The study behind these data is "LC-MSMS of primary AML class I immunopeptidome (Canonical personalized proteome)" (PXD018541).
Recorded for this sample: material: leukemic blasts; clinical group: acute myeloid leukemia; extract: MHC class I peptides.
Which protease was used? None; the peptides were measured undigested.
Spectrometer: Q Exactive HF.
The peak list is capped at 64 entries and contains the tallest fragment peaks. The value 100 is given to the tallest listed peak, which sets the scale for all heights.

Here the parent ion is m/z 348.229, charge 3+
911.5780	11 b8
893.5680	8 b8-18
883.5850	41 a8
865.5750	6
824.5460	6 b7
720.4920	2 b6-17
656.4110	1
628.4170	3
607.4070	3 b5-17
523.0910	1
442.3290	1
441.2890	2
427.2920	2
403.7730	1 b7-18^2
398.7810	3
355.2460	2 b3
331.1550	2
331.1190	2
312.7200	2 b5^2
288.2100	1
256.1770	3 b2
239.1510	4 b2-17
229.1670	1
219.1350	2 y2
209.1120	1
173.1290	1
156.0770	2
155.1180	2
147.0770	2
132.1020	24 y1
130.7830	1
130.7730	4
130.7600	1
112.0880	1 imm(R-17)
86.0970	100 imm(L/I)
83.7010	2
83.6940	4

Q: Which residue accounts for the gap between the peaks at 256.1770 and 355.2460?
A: The residue matching the gap of 99.0690 is valine (V), residue mass 99.0684.

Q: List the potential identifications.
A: VRVIRLSSL 0.98

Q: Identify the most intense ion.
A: You are looking at imm(L/I) at m/z 86.0970, which corresponds to the immonium ion of leucine or isoleucine.

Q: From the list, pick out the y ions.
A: y1 and y2.

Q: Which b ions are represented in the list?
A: b2, b3, b5, b7 and b8.

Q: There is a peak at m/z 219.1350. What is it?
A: m/z 219.1350, ion y2, the last 2 residues (SL), charge 1+.